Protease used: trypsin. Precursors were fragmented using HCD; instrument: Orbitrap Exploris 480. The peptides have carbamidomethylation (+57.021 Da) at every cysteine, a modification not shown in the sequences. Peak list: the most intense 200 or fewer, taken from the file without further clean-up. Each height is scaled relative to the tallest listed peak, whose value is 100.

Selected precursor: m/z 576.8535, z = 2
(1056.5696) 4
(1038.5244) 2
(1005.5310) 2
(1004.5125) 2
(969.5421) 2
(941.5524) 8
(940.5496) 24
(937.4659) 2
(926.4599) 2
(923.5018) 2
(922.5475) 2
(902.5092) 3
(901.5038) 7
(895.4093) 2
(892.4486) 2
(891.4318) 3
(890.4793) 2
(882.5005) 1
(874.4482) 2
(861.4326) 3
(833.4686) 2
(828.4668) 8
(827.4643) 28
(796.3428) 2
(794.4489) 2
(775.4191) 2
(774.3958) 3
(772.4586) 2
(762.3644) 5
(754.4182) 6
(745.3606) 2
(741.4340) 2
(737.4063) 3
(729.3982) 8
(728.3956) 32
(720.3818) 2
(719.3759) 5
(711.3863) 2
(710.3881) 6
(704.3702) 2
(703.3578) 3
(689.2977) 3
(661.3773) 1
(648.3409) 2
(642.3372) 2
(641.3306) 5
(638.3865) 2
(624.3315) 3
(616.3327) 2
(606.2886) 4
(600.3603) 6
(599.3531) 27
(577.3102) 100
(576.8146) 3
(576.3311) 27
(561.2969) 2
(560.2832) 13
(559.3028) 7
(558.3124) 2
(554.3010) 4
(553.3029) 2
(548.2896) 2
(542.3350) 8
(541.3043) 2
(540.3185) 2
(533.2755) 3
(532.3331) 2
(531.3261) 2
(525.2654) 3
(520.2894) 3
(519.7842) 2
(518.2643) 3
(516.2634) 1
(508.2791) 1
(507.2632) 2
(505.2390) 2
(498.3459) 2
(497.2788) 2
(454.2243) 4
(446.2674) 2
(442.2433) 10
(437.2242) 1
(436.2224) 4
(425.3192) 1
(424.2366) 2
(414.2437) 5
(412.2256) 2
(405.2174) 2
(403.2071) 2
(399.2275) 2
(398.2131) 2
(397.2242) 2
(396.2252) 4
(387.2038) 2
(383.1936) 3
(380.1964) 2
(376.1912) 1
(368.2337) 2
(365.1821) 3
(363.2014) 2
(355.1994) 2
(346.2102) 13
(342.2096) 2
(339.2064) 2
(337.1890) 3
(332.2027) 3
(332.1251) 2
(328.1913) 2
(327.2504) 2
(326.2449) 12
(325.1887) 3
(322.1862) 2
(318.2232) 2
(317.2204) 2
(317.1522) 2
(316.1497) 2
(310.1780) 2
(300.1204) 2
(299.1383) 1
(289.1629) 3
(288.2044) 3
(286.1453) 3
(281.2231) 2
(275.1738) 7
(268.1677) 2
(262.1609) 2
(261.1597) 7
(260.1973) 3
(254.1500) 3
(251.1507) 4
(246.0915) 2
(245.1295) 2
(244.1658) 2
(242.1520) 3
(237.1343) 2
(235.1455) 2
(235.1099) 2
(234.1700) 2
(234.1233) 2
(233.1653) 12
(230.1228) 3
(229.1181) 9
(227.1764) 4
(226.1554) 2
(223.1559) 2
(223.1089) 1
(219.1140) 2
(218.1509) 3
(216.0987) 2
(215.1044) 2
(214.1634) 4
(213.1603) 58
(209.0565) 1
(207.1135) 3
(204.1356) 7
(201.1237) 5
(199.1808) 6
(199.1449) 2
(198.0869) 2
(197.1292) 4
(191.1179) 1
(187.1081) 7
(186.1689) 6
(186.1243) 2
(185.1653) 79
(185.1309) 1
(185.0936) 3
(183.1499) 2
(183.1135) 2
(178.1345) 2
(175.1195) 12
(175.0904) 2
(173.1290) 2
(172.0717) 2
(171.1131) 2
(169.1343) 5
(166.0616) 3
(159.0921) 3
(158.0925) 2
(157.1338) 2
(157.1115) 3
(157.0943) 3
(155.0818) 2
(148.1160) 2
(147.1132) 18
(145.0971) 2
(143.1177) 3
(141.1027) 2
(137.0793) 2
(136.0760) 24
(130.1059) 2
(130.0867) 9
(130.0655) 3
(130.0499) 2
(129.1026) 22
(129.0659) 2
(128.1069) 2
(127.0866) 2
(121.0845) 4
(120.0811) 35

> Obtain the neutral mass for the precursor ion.
(m/z − 1.00728) × 2 = 1151.692 Da.

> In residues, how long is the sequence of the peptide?
12 residues long.

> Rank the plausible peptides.
VIIVEGPVAAGK
Assignment confidence: 99%

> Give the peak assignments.
147.1132 [y1 +K] | 204.1356 [y2 +G] | 275.1738 [y3 +A] | 346.2102 [y4 +A] | 542.3350 [y6 +PV] | 599.3531 [y7 +G] | 728.3956 [y8 +E] | 827.4643 [y9 +V] | 940.5496 [y10 +I] | 213.1603 [b2 +VI] | 326.2449 [b3 +I] | 129.1026 [y1-H2O] | 130.0867 [y1-NH3] | 186.1243 [y2-H2O] | 187.1081 [y2-NH3] | 710.3881 [y8-H2O] | 922.5475 [y10-H2O] | 185.1653 [a2] | 127.0866 [GP-CO internal] | 129.0659 [AG internal] | 143.1177 [VA-CO internal] | 155.0818 [GP internal] | 169.1343 [PV-CO internal] | 171.1131 [VA internal] | 197.1292 [PV internal] | 199.1808 [II-CO internal] | 201.1237 [VE-CO internal] | 227.1764 [II internal] | 229.1181 [VE internal] | 242.1520 [VAA internal] | 254.1500 [GPV internal] | 268.1677 [PVA internal] | 325.1887 [GPVA internal] | 339.2064 [PVAA internal] | 383.1936 [VEGP internal] | 396.2252 [PVAAG internal] | 399.2275 [IVEG internal] | 148.1160 [y1 13C] | 186.1689 [a2 13C] | 214.1634 [b2 13C] | 230.1228 [VE internal 13C] | 327.2504 [b3 13C] | 600.3603 [y7 13C] | 711.3863 [y8-H2O 13C] | 729.3982 [y8 13C] | 828.4668 [y9 13C] | 941.5524 [y10 13C]